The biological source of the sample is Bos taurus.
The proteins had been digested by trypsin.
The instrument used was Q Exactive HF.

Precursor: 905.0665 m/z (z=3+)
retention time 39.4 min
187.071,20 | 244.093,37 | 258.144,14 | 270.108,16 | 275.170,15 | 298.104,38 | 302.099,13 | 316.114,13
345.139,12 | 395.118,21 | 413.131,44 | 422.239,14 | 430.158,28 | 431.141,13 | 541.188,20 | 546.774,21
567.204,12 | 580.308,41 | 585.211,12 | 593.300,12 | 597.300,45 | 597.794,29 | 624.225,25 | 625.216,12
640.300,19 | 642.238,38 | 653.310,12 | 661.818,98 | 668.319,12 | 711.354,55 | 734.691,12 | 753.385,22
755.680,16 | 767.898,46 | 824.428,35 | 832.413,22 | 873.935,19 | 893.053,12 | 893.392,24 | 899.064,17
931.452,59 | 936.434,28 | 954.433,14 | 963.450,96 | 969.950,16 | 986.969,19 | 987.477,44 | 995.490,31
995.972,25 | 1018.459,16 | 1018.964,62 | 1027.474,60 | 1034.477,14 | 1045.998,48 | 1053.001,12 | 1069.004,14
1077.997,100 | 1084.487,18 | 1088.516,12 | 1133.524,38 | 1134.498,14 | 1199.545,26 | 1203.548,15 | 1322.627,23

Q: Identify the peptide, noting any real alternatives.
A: EGEDQTQDM[+15.9949]ELVETRPSGDGTFQK [99%]

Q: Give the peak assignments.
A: y2 275.170, y3 422.239, y5 580.308, y9 936.434, y10 2+ 546.774, y11 2+ 597.300, y12 1322.627, y12 2+ 661.818, y13 2+ 711.354, y14 2+ 767.898, y15 2+ 832.413, y17 2+ 963.450, y18 2+ 1027.474, y19 2+ 1077.997, y21 2+ 1199.545, b2 187.071, b3 316.114, b4 431.141, y2-NH3 258.144, y12-NH3 2+ 653.310, y17-CH4SO 2+ 931.452, y17-H2O 2+ 954.433, y18-H2O 2+ 1018.459, y18-NH3 2+ 1018.964, y19-CH4SO 2+ 1045.998, y19-H2O 2+ 1069.004, y20-NH3 2+ 1133.524, b3-H2O 298.104, b4-H2O 413.131, b5-H2O 541.188, b6-H2O 642.238, precursor-H2O 3+ 899.064, internal DQ 244.093, internal GED 302.099, internal DQT 345.139, internal GEDQ 430.158

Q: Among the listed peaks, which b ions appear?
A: b2, b3 and b4.

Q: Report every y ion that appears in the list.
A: y2, y3, y5, y9, y10, y11, y12, y13, y14, y15, y17, y18, y19 and y21.

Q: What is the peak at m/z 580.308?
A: m/z 580.308 is identified as y5, representing the last 5 residues (GTFQK), charge 1+.